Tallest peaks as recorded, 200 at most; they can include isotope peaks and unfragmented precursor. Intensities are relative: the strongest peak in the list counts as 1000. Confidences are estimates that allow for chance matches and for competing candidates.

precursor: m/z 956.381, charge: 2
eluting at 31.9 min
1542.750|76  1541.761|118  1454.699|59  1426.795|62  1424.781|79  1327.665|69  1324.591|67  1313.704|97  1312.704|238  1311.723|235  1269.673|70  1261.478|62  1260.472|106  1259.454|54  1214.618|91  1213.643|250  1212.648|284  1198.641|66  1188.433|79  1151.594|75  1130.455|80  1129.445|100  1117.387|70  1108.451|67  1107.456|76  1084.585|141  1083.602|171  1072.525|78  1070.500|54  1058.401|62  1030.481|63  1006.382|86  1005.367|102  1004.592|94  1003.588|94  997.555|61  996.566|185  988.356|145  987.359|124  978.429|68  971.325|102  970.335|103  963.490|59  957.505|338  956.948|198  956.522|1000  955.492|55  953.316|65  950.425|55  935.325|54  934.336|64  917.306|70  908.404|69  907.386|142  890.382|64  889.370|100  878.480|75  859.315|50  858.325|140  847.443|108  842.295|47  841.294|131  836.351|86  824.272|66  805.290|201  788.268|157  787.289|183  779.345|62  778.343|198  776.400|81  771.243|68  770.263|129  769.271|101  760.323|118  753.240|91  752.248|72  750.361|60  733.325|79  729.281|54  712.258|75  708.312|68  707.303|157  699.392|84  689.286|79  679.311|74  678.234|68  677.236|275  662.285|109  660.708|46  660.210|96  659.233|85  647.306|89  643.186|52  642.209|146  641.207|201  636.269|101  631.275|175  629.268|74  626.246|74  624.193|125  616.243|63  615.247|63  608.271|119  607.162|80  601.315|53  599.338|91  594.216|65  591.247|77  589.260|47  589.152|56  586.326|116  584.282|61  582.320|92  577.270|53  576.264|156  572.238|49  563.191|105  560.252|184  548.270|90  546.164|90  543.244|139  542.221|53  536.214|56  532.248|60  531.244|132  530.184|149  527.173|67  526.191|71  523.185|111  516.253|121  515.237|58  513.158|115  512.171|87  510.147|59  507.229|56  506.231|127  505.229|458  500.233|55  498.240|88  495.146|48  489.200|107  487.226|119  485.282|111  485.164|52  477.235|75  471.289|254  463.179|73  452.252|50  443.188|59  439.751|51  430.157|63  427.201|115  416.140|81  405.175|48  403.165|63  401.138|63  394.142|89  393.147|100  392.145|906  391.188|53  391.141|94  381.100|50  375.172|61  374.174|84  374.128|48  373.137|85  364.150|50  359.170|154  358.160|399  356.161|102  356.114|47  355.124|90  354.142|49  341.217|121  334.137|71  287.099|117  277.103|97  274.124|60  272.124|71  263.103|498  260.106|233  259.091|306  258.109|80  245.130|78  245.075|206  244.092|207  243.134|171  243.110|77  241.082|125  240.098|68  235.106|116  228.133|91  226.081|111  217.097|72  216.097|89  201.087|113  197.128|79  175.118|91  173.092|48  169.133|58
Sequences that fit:
  FDELMAAEAEQNGDNEE | 99%
Modifications: none | Formula: C77H114N20O35S | Intensity explained: 33% | Backbone bonds with an ion: 13 of 16 | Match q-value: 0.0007 | Observed mass: 1910.747 Da
Interpreted peaks:
a2	235.106
y2-18	259.091
b2	263.103
AAE internal	272.124
MAA internal	274.124
y2	277.103
NGD internal	287.099
ELM-18 internal	356.161
DEL internal	358.160
a3	364.150
y3-18	373.137
ELM internal	374.174
y3	391.141
b3	392.145
b3+i	393.147
NGDN internal	401.138
MAAE internal	403.165
GDNE internal	416.140
AEQN internal	443.188
a4	477.235
DELM internal	489.200
b4	505.229
b4+i	506.231
b4+2i	507.229
y5-17	546.164
y5	563.191
a5	608.271
b5	636.269
y6-17	660.210
y6	677.236
y6+i	678.234
a6	679.311
b6	707.303
b6+i	708.312
b7	778.343
b7+i	779.345
y7-18	787.289
y7-17	788.268
y7	805.290
b8-18	889.370
b8	907.386
y8-17	917.306
y8	934.336
a9	950.425
b9	978.429
y9-18	987.359
y9-17	988.356
y9	1005.367
b10	1107.456
b10+i	1108.451
y10-17	1117.387
y11-17	1188.433
y12-17	1259.454

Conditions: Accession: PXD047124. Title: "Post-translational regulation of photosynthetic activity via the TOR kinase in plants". The analysed material came from Nicotiana benthamiana. Conditions of this sample: material: leaf; treatment: AZD-8055 (TOR inhibitor); dose: 10 µM. Protease used: trypsin. Acquisition: HCD on Q Exactive.